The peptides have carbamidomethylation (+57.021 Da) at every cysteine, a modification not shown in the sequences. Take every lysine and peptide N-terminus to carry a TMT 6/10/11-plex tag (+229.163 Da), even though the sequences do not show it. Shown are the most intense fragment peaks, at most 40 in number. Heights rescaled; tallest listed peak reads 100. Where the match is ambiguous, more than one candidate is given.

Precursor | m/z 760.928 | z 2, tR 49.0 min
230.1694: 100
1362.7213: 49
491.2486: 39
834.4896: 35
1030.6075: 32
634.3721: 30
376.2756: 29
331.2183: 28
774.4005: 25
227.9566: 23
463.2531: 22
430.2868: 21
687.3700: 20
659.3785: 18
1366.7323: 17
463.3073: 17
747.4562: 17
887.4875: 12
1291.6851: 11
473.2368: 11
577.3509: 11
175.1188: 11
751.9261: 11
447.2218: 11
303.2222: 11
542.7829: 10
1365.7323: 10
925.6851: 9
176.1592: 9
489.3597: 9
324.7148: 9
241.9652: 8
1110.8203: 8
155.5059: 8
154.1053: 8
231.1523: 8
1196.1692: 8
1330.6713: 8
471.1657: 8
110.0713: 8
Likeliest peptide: TCPVSLGNSK, almost certain
Theoretical neutral mass: 1519.8434 Da; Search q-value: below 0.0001; From protein: Endoribonuclease Arlr (Arlr, Q9VZ49); Protein positions: 560-569; Neutral mass: 1519.841 Da
Assignments: 376.28 y1 +K, 463.31 y2 +S, 577.35 y3 +N, 634.37 y4 +G, 747.46 y5 +L, 834.49 y6 +S, 1030.61 y8 +PV, 331.22 b1 +T, 491.25 b2 +C, 687.37 b4 +PV, 774.40 b5 +S, 887.49 b6 +L, 473.24 b2-H2O, 303.22 a1, 463.25 a2, 659.38 a4, 751.93 precursor-H2O²⁺, 230.17 tag ion

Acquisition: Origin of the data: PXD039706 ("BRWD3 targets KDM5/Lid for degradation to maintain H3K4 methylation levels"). In terms of species, the sample is from Drosophila melanogaster. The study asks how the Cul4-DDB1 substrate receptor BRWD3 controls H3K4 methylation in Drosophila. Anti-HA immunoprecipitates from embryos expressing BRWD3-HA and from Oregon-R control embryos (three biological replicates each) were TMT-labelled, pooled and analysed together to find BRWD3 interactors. The sample: material: embryos; time: 18-24 h after egg laying; extract: anti-HA immunoprecipitation; mixed conditions: BRWD3-HA IP and Oregon-R control IP, 3 replicates each. The proteins had been digested by trypsin. Tandem mass spectra were obtained on Orbitrap Fusion by means of HCD fragmentation.